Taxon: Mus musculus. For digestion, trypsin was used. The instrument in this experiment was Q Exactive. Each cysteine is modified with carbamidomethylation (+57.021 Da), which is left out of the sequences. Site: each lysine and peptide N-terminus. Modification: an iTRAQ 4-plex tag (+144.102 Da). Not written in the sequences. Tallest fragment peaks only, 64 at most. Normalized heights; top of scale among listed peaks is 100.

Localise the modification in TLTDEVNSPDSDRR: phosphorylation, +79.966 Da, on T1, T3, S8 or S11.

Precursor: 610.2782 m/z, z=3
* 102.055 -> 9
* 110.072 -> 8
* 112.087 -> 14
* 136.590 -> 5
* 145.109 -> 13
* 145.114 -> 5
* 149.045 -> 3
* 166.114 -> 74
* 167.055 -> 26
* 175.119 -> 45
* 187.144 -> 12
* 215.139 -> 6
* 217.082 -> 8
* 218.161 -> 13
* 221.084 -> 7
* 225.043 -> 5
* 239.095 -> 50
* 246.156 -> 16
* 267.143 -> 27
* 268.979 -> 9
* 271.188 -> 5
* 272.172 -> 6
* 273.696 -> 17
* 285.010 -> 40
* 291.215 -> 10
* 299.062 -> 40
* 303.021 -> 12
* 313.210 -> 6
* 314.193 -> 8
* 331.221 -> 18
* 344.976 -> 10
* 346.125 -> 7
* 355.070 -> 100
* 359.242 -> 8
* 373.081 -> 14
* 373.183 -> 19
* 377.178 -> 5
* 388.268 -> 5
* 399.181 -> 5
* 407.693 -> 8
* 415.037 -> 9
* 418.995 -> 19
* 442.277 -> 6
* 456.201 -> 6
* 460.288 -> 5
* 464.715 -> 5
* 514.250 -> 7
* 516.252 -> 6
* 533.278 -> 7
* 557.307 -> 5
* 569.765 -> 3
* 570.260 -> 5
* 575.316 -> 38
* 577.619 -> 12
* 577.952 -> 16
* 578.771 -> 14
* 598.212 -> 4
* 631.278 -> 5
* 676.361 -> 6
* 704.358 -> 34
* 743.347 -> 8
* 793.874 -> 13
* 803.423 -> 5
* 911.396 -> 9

The modification resides on S8; written in full, TLTDEVNS[Phospho]PDSDRR. Evidence: y4++ at 267.143, y6++ at 373.183 and y4+ at 533.278. Fits S8. Does not fit S11. On the basis of b4+ at 575.316, b5+ at 704.358 and b6+ at 803.423, the site that fits is S8, not T3. There is a fit between b1+ at 246.156, b4+ at 575.316 and b5+ at 704.358 and S8, and none between b1+ at 246.156, b4+ at 575.316 and b5+ at 704.358 and T1.

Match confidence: firm, 99%
What each peak is:
175.119  y1+
331.221  y2+
166.114  y2++
533.278  y4+
267.143  y4++
373.183  y6++
246.156  b1+
359.242  b2+
460.288  b3+
575.316  b4+
704.358  b5+
803.423  b6+
313.210  y2-H2O+
314.193  y2-NH3+
516.252  y4-NH3+
631.278  y5-NH3+
407.693  y7-H3PO4++
464.715  y8-H3PO4++
514.250  y9-H3PO4++
578.771  y10-H3PO4++
743.347  y13-H3PO4++
442.277  b3-H2O+
557.307  b4-H2O+
218.161  a1+
676.361  a5+
577.619  prec-H3PO4+++
187.144  int. LT-CO
215.139  int. LT
217.082  int. TD
346.125  int. TDE
102.055  imm E
112.087  imm R-NH3
145.109  intact tag
577.952  prec-H3PO4+++ iso1